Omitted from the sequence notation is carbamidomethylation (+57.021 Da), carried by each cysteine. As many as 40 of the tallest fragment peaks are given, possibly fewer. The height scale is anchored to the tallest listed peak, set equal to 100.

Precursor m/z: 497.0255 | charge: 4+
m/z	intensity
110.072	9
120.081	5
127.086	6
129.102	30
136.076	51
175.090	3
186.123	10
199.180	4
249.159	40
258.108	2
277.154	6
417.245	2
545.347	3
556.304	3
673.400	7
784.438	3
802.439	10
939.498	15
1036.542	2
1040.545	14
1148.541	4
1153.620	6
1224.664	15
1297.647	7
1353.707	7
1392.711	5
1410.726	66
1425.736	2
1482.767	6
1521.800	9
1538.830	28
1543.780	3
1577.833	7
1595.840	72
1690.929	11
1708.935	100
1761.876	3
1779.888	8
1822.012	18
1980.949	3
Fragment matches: 417.245 (y3), 673.400 (y5), 802.439 (y6), 939.498 (y7), 1040.545 (y8), 1153.620 (y9), 1224.664 (y10), 1353.707 (y11), 1410.726 (y12), 1538.830 (y13), 1595.840 (y14), 1708.935 (y15), 1822.012 (y16), 277.154 (b2), 1392.711 (y12-H2O), 1521.800 (y13-NH3), 1577.833 (y14-H2O), 1690.929 (y15-H2O), 249.159 (a2), 186.123 (int(GK)), 258.108 (int(EQ)), 110.072 (imm H), 136.076 (imm Y)
Interpretation: YILGKGEALTHEQKERL
Certainty: 0.99
Calculated monoisotopic mass: 1984.0742 Da; Mass error: -0.6 ppm; Bond coverage: 13 of 16; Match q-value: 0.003

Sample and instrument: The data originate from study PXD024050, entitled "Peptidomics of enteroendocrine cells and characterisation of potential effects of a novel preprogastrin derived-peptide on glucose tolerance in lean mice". Sample organism: Mus musculus. The peptides under study were measured in the absence of a protease digestion step. Mass spectrometer used: Q Exactive.